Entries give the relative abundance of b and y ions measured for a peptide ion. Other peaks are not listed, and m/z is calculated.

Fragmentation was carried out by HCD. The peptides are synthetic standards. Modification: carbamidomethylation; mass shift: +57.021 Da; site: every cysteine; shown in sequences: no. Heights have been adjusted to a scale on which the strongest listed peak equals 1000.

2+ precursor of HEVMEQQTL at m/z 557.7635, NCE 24
(132.102,161) = y1
(233.150,723) = y2
(267.109,102) = b2
(313.634,58) = b5(2+)
(361.208,97) = y3
(366.177,108) = b3
(377.663,266) = b6(2+)
(441.692,390) = b7(2+)
(489.267,38) = y4
(492.216,920) = b8(2+)
(497.218,298) = b4
(626.260,448) = b5
(749.350,13) = y6
(754.319,559) = b6
(882.377,1000) = b7
(983.425,135) = b8

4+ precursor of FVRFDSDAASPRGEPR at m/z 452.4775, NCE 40
(175.119,490) = y1
(202.126,15) = b3(2+)
(247.144,27) = b2
(272.172,1000) = y2
(333.174,14) = b5(2+)
(356.198,64) = y6(2+)
(376.690,6) = b6(2+)
(399.714,88) = y7(2+)
(401.214,7) = y3
(403.245,66) = b3
(435.233,150) = y8(2+)
(458.236,71) = y4
(470.752,223) = y9(2+)
(520.922,32) = y14(3+)
(528.265,59) = y10(2+)
(550.314,15) = b4
(553.945,58) = y15(3+)
(571.781,44) = y11(2+)
(629.295,12) = y12(2+)
(665.341,83) = b5
(702.829,20) = y13(2+)
(703.844,4) = b13(2+)
(752.373,20) = b6
(867.400,59) = b7

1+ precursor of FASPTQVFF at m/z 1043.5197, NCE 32
(166.086,98) = y1
(219.113,473) = b2
(306.145,745) = b3
(313.155,929) = y2
(403.198,164) = b4
(412.223,58) = y3
(504.245,375) = b5
(540.282,251) = y4
(632.304,1000) = b6
(641.329,66) = y5
(731.372,840) = b7
(738.382,547) = y6
(825.414,140) = y7
(878.441,108) = b8

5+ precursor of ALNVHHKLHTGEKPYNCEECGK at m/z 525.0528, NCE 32
(147.113,678) = y1
(185.128,527) = b2
(204.134,449) = y2
(364.165,629) = y3
(391.644,370) = y6(2+)
(493.208,679) = y4
(570.240,607) = y14(3+)
(578.724,387) = y9(2+)
(696.319,722) = y17(3+)
(735.803,382) = y12(2+)
(742.006,1000) = y18(3+)
(782.281,485) = y6
(786.327,657) = y13(2+)
(854.856,384) = y14(2+)
(896.324,308) = y7
(911.398,553) = y15(2+)
(1156.440,448) = y9

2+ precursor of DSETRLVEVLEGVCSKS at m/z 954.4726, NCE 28
(234.145,289) = y2
(321.177,365) = y3
(481.208,847) = y4
(515.264,75) = b9(2+)
(571.806,96) = b10(2+)
(580.276,114) = y5
(589.258,101) = b5
(636.328,114) = b11(2+)
(637.297,555) = y6
(664.838,260) = b12(2+)
(702.342,80) = b6
(766.340,379) = y7
(788.922,509) = y14(2+)
(801.410,399) = b7
(879.424,388) = y8
(896.959,1000) = y16(2+)
(901.951,207) = b16(2+)
(930.453,526) = b8
(978.492,203) = y9
(1029.521,673) = b9
(1107.535,143) = y10
(1142.605,475) = b10
(1271.648,443) = b11
(1328.669,219) = b12
(1427.738,444) = b13
(1587.768,67) = b14

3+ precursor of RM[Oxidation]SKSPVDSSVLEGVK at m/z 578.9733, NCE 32
(147.113,324) = y1
(246.181,54) = y2
(260.139,12) = b4(2+)
(273.168,11) = y5(2+)
(303.203,341) = y3
(303.655,83) = b5(2+)
(322.703,9) = y6(2+)
(352.181,236) = b6(2+)
(391.176,48) = b3
(401.716,380) = b7(2+)
(432.245,158) = y4
(459.229,374) = b8(2+)
(502.745,54) = b9(2+)
(519.271,251) = b4
(545.329,289) = y5
(546.261,103) = b10(2+)
(565.309,355) = y11(2+)
(595.795,146) = b11(2+)
(606.303,416) = b5
(608.825,54) = y12(2+)
(644.398,185) = y6
(652.337,96) = b12(2+)
(672.872,12) = y13(2+)
(716.388,11) = y14(2+)
(716.859,51) = b13(2+)
(731.430,261) = y7
(745.369,117) = b14(2+)
(794.904,14) = b15(2+)
(802.424,44) = b7
(818.462,526) = y8
(917.451,31) = b8
(933.489,1000) = y9
(1004.483,9) = b9
(1032.557,170) = y10
(1129.610,85) = y11
(1190.583,12) = b11
(1216.642,16) = y12

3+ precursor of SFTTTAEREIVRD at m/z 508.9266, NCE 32
(134.045,25) = y1
(235.108,88) = b2
(290.146,15) = y2
(336.155,12) = b3
(389.214,10) = y3
(394.225,31) = y6(2+)
(458.746,10) = y7(2+)
(494.265,43) = y8(2+)
(502.298,10) = y4
(544.788,112) = y9(2+)
(595.312,264) = y10(2+)
(631.341,15) = y5
(645.836,1000) = y11(2+)
(719.370,28) = y12(2+)

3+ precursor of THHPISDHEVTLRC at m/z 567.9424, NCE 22
(179.048,292) = y1
(239.114,517) = b2
(376.173,219) = b3
(457.729,88) = y7(2+)
(463.217,82) = b8(2+)
(527.739,143) = b9(2+)
(549.281,178) = y4
(558.759,268) = y9(2+)
(648.350,83) = y5
(663.827,557) = y11(2+)
(732.357,1000) = y12(2+)
(762.389,94) = b13(2+)

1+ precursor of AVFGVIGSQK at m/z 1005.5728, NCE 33
(147.113,70) = y1
(171.113,110) = b2
(275.171,135) = y2
(318.181,93) = b3
(362.203,259) = y3
(375.203,1000) = b4
(419.225,943) = y4
(474.271,534) = b5
(532.309,754) = y5
(587.355,80) = b6
(631.377,120) = y6
(644.377,51) = b7
(688.399,254) = y7
(731.409,26) = b8
(835.467,299) = y8
(859.467,17) = b9
(934.536,37) = y9

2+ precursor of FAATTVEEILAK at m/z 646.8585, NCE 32
(147.113,84) = y1
(218.150,134) = y2
(219.113,1000) = b2
(290.150,229) = b3
(331.234,169) = y3
(391.198,53) = b4
(401.239,16) = y7(2+)
(444.318,115) = y4
(451.763,14) = y8(2+)
(492.245,9) = b5
(537.806,2) = y10(2+)
(573.361,82) = y5
(591.314,4) = b6
(702.403,281) = y6
(801.472,249) = y7
(849.399,4) = b8
(902.519,326) = y8
(962.483,3) = b9
(1003.567,274) = y9
(1074.604,354) = y10
(1145.641,85) = y11

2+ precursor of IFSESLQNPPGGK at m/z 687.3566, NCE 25
(147.113,114) = y1
(204.134,70) = y2
(261.156,696) = y3
(261.160,696) = b2
(348.192,189) = b3
(358.208,229) = y4
(449.243,54) = y9(2+)
(455.261,1000) = y5
(477.234,74) = b4
(557.280,201) = y11(2+)
(564.266,82) = b5
(569.304,345) = y6
(630.815,118) = y12(2+)
(677.350,58) = b6
(697.363,256) = y7
(805.409,95) = b7
(810.447,156) = y8
(897.479,344) = y9
(919.452,116) = b8
(1026.521,134) = y10
(1113.553,744) = y11
(1113.557,744) = b10
(1260.622,70) = y12

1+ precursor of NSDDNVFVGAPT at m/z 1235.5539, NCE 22
(202.082,1) = b2
(217.118,52) = y2
(288.155,4) = y3
(345.177,6) = y4
(432.136,8) = b4
(444.245,32) = y5
(546.179,19) = b5
(591.314,192) = y6
(645.247,164) = b6
(690.382,10) = y7
(792.316,165) = b7
(891.384,391) = b8
(919.452,3) = y9
(948.406,115) = b9
(1019.443,1000) = b10
(1034.479,2) = y10
(1116.496,17) = b11
(1121.511,4) = y11

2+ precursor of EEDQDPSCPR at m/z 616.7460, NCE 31
(175.119,19) = y1
(259.092,49) = b2
(272.172,181) = y2
(308.647,42) = y5(2+)
(432.202,48) = y3
(519.234,68) = y4
(616.287,1000) = y5
(731.314,205) = y6
(859.373,78) = y7
(974.400,157) = y8

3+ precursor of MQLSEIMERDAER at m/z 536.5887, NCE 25
(175.119,9) = y1
(260.106,232) = b2
(323.667,2) = y5(2+)
(373.190,35) = b3
(375.199,12) = y3
(388.188,3) = y6(2+)
(453.709,21) = y7(2+)
(460.222,3) = b4
(510.251,35) = y8(2+)
(574.772,40) = y9(2+)
(618.288,335) = y10(2+)
(646.327,2) = y5
(674.830,1000) = y11(2+)
(738.859,240) = y12(2+)